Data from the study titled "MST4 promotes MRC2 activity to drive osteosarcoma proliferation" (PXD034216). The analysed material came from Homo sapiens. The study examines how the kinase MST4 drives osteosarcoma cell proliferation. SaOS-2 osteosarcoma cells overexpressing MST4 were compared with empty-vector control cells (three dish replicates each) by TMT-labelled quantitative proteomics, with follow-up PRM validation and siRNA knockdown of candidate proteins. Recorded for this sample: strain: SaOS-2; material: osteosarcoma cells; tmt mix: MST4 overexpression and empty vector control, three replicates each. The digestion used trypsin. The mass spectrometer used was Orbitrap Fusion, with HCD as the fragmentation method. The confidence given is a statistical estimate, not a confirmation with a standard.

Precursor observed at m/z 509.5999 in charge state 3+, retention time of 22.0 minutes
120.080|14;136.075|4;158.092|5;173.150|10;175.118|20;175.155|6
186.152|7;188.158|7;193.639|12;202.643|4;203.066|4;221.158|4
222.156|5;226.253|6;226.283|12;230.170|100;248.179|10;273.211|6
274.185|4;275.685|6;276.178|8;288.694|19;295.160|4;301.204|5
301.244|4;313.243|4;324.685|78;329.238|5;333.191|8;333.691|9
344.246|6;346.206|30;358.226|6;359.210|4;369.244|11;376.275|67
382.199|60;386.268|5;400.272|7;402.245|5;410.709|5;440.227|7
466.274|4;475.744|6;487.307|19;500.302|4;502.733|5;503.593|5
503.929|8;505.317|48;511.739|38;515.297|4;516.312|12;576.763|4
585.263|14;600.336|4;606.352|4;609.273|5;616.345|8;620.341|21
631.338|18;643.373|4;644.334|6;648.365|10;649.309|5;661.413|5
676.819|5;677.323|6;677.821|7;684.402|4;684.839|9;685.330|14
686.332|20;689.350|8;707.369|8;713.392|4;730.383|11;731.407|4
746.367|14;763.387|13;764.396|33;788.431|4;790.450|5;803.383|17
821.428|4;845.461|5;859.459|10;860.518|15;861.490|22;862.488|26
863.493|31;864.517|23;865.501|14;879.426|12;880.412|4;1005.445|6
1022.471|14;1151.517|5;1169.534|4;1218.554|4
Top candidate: (+229.16)-RFN(+0.98)DGSDEK(+229.16)
P(correct): 98%
Modified residues: a TMT 6/10/11-plex tag on the N-terminus, deamidation on N3 and a TMT 6/10/11-plex tag on K9
Elemental formula: C59[13C]8H105N15[15N]2O23
Calculated monoisotopic mass: 1525.7778 Da
Bonds covered: 7 of 8
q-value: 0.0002
Measured neutral mass: 1525.778 Da
Order not fixed by the main ion series: F2-N3
What each peak is: [(120.080, "imm F"), (193.639, "b1²⁺"), (203.066, "int(SD)"), (230.170, "cleaved tag"), (324.685, "b3²⁺"), (376.275, "y1"), (382.199, "b4²⁺"), (386.268, "b1"), (410.709, "b5²⁺"), (487.307, "y2-H2O"), (502.733, "b7-H2O²⁺"), (503.593, "p-H2O³⁺"), (503.929, "p-H2O³⁺ iso1"), (505.317, "y2"), (511.739, "b7²⁺"), (516.312, "b2-NH3"), (620.341, "y3"), (631.338, "b3-NH3"), (648.365, "b3"), (707.369, "y4"), (746.367, "b4-NH3"), (763.387, "b4"), (764.396, "y5"), (803.383, "b5-NH3"), (879.426, "y6"), (1005.445, "b7-NH3"), (1022.471, "b7"), (1151.517, "b8")]